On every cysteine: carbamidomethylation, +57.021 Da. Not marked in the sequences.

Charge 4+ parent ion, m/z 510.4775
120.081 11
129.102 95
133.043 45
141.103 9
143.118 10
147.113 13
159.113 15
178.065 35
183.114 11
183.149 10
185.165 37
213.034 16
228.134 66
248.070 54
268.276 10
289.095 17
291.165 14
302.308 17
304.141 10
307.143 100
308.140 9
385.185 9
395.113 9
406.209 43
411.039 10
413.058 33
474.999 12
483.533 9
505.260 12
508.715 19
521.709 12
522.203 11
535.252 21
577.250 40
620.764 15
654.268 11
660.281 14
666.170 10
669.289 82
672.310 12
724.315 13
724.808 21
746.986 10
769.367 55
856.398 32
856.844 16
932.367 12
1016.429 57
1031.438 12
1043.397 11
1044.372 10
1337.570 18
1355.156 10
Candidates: {"GGLVSCQPSHCSPHEVCK": "99%"}
Mods: only the fixed ones
Molecular formula: C82H131N27O28S3
Monoisotopic mass: 2037.8819 Da
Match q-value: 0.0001
Source protein: Mucin-2 (Fcgbpl1, E9PVG8)
Position in protein: 801-818
Organism: Mus musculus
Measured neutral mass: 2037.881 Da
Residues the ladder does not order: G1-L3, S5-Q7
Peak identities:
129.102 y1-H2O
133.043 imm(C(cam))
147.113 y1
228.134 b3
248.070 int(SC)
289.095 int(CQ)
307.143 y2
385.185 y6++
406.209 y3
508.715 y8++
535.252 y4
577.250 y9++
620.764 y10++
660.281 y11-H2O++
669.289 y11++
672.310 y5
724.315 y12-H2O++
724.808 y12-NH3++
769.367 y6
856.398 y7
856.844 y14++
1016.429 y8
1337.570 y11

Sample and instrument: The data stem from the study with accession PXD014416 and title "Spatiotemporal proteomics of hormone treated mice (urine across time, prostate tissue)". Sample: Mus musculus. Sample details: material: prostate; treatment: untreated; time: 8 weeks. The enzyme used for digestion was trypsin. The instrument in this experiment was Q Exactive; ions were fragmented by HCD.